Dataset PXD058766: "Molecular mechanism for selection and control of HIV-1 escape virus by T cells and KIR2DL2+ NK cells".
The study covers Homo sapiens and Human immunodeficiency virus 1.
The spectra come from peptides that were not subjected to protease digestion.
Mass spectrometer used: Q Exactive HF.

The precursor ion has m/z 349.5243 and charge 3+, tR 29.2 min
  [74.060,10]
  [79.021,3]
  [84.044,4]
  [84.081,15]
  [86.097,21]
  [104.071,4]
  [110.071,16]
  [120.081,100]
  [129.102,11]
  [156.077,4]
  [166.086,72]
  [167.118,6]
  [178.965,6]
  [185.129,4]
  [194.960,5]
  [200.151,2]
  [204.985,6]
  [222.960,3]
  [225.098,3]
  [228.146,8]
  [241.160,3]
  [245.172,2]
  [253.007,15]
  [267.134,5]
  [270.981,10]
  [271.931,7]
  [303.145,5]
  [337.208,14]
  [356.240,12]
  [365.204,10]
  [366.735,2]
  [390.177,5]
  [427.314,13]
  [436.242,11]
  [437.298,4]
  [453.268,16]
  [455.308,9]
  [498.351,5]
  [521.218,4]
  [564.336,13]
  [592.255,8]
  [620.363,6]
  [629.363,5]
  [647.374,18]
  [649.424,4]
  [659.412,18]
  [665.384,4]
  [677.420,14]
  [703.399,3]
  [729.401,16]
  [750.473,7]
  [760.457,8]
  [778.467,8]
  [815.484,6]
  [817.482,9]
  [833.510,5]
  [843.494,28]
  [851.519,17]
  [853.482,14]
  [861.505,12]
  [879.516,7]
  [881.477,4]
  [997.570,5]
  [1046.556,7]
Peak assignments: 166.086 y1, 303.145 y2, 390.177 y3, 521.218 y4, 592.255 y5, 228.146 b2, 356.240 b3, 455.308 b4, 881.477 b8, 437.298 b4-H2O, 200.151 a2, 427.314 a4, 853.482 a8, 1046.556 precursor, 84.081 imm K-NH3, 110.071 imm H, 120.081 imm F
ID: RAKVAMSHF, probability 99%
Modified residues: none; Molecular formula: C46H75N15O11S; Share of listed intensity explained: 42%; Cleavages seen: 7 of 8; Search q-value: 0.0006; Protein match: Aconitate hydratase, mitochondrial (ACO2, Q99798); Order taken from the database: R1-A2
Apparently also in the isolation window: RAHAKLTTF (3+, m/z 348.87): 267.134 y2, 365.204 b3, 436.242 b4, 564.336 b5, 677.420 b6, 778.467 b7, 879.516 b8